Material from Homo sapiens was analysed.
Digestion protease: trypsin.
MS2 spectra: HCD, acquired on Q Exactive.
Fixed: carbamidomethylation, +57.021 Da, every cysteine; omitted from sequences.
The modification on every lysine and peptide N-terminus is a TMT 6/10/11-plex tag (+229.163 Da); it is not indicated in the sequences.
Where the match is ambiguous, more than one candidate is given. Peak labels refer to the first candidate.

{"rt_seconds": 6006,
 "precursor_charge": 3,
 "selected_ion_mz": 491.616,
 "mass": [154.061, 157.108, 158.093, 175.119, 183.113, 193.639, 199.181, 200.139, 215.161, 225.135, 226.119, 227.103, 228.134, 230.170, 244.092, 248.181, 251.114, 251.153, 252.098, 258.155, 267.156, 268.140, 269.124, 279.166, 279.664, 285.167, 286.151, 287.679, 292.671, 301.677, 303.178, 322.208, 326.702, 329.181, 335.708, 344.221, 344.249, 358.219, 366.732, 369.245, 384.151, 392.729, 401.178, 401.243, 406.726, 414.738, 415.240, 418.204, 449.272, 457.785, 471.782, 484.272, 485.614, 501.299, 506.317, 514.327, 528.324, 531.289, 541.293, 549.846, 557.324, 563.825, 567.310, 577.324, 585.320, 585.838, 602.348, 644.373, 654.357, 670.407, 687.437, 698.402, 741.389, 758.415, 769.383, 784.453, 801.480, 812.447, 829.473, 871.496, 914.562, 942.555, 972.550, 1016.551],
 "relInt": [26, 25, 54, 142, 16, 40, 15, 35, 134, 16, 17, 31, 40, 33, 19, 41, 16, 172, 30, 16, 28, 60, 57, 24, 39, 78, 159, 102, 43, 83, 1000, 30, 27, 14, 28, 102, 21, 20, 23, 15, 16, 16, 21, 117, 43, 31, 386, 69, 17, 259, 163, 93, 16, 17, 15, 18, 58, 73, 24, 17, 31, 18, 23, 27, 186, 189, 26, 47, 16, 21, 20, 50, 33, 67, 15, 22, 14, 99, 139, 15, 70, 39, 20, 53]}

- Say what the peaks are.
  157.108 y(1)-18, 158.093 y(1)-17, 175.119 y(1), 193.639 b(1)(2+), 200.139 int(IN-28), 228.134 int(IN), 230.170 intact tag, 244.092 int(DQ), 251.153 b(2)(2+), 285.167 y(2)-18, 286.151 y(2)-17, 292.671 b(3)-18(2+), 301.677 b(3)(2+), 303.178 y(2), 329.181 int(TIN), 358.219 b(4)(2+), 401.178 y(3)-17, 406.726 b(5)-17(2+), 415.240 b(5)(2+), 418.204 y(3), 471.782 b(6)(2+), 484.272 b(2)-17, 485.614 precursor-18(3+), 501.299 b(2), 528.324 b(7)(2+), 531.289 y(4), 577.324 b(8)-17(2+), 585.320 b(3)-17, 585.838 b(8)(2+), 602.348 b(3), 644.373 y(5), 698.402 b(4)-17, 741.389 y(6)-17, 758.415 y(6), 801.480 a(5), 812.447 b(5)-17, 829.473 b(5), 871.496 y(7), 914.562 a(6), 942.555 b(6), 972.550 y(8)

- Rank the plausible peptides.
  RDTINLLDQR [99%]